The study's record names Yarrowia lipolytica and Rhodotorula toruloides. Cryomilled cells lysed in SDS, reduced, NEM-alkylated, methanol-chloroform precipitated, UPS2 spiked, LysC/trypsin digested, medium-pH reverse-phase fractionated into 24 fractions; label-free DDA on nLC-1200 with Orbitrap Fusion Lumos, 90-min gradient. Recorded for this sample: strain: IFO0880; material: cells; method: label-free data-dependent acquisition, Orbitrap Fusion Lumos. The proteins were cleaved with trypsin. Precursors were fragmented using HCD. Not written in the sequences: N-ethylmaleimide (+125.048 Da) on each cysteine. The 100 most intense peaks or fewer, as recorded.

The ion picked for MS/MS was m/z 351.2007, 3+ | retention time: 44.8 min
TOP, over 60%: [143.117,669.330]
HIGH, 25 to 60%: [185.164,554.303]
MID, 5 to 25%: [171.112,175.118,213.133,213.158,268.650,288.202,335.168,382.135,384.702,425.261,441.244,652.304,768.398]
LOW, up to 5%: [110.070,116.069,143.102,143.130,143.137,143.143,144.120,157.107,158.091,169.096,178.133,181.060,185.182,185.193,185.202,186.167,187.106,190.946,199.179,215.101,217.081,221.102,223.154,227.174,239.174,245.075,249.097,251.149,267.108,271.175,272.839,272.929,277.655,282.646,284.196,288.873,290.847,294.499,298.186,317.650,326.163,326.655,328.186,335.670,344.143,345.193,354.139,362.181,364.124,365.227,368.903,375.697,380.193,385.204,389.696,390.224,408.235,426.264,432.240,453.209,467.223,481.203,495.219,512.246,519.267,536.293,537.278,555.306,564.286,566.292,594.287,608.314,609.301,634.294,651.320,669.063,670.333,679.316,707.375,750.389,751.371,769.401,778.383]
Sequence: GLLVDEHLR
Estimated probability: 0.99
Modifications: none
Chemical formula: C46H78N14O14
Calculated mass: 1050.5822 Da
Error: -1.8 ppm
Share of listed intensity explained: 94%
Bond coverage: 7 of 8
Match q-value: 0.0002
Measured neutral mass: 1050.580 Da
Order not shown by the fragments: G1-L2
Peak labels: 110.070 -> immonium H | 143.117 -> a2 | 157.107 -> y1-H2O | 158.091 -> y1-NH3 | 171.112 -> b2 | 175.118 -> y1 | 185.164 -> int. LV-CO | 187.106 -> int. VD-CO | 199.179 -> int. LL-CO | 213.133 -> y3++ | 213.158 -> int. LV | 215.101 -> int. VD | 217.081 -> int. DE-CO | 223.154 -> int. HL-CO | 227.174 -> int. LL | 245.075 -> int. DE | 249.097 -> int. EH-H2O | 251.149 -> int. HL | 267.108 -> int. EH | 268.650 -> y4-H2O++ | 271.175 -> y2-NH3 | 277.655 -> y4++ | 284.196 -> b3 | 288.202 -> y2 | 294.499 -> y7+++ | 326.163 -> y5-H2O++ | 326.655 -> y5-NH3++ | 328.186 -> int. LVD | 335.168 -> y5++ | 335.670 -> y5++ 13C | 344.143 -> int. VDE | 345.193 -> prec-H2O+++ | 362.181 -> int. EHL-H2O | 364.124 -> int. DEH-H2O | 375.697 -> y6-H2O++ | 380.193 -> int. EHL | 382.135 -> int. DEH | 384.702 -> y6++ | 385.204 -> y6++ 13C | 408.235 -> y3-NH3 | 425.261 -> y3 | 426.264 -> y3 13C | 432.240 -> y7-H2O++ | 441.244 -> y7++ | 481.203 -> int. VDEH | 495.219 -> int. DEHL | 536.293 -> y4-H2O | 537.278 -> y4-NH3 | 554.303 -> y4 | 555.306 -> y4 13C | 651.320 -> y5-H2O | 652.304 -> y5-NH3 | 669.330 -> y5 | 670.333 -> y5 13C | 750.389 -> y6-H2O | 751.371 -> y6-NH3 | 768.398 -> y6 | 769.401 -> y6 13C